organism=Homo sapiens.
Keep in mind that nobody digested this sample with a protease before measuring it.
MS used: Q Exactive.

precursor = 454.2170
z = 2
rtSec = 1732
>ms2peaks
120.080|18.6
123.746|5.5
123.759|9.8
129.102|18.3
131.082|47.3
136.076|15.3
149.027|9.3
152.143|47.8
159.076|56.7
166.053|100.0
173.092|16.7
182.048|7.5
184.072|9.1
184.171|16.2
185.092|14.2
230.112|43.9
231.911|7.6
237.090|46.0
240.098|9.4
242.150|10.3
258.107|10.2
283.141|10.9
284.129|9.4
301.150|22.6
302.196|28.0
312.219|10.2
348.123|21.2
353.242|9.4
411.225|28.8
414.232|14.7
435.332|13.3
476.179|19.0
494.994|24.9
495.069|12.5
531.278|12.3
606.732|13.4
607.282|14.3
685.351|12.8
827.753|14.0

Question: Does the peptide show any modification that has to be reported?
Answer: Yes (oxidation on M9).

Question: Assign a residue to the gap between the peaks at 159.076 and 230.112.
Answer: That is a gap of 71.036, so it matches alanine (A) (residue mass 71.037).

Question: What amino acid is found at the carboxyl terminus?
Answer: Residue: methionine (M).

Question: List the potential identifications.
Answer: SAAALQEAM[Oxidation] - almost certain, 99%

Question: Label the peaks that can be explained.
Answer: 131.082 is a2+ | 159.076 is b2+ | 166.053 is y1+ | 173.092 is y2-CH4SO+ | 230.112 is b3+ | 237.090 is y2+ | 240.098 is QE-H2O internal | 242.150 is LQ internal | 258.107 is QE internal | 283.141 is b4-H2O+ | 301.150 is b4+ | 348.123 is y3-H2O+ | 414.232 is b5+ | 476.179 is y4-H2O+ | 685.351 is y7-CH4SO+

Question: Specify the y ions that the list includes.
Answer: y1 and y2.

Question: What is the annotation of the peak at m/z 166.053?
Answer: What appears at m/z 166.053 is y1+, namely the last residue (M), charge 1+.

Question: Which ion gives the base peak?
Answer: The peak at m/z 166.053 comes from y1+, that is, the last residue (M), charge 1+.